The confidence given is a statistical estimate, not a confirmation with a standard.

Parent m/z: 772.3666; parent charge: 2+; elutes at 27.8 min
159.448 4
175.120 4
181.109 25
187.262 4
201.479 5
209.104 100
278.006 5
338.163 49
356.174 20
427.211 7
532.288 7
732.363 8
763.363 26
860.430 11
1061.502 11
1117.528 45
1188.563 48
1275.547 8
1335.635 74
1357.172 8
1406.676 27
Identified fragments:
- 175.120: y1
- 532.288: y5
- 732.363: y7
- 860.430: y8
- 1117.528: y11
- 1188.563: y12
- 1335.635: y13
- 1406.676: y14
- 209.104: b2
- 356.174: b3
- 427.211: b4
- 338.163: b3-H2O
- 181.109: a2
- 763.363: parent-H2O^2
First choice: HAFAGAEQAETAANR (near certain, 99%)
Modifications: none
Molecular formula: C64H98N22O23
Calculated mass: 1542.7175 Da
Cleavages seen: 8 of 14
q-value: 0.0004

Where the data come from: In terms of species, the sample is from Mus musculus. The sample: material: soleus muscle fiber sarcoplasm, laser-microdissected; extract: tryptic digest. The sample was digested using trypsin. Acquired on Q Exactive.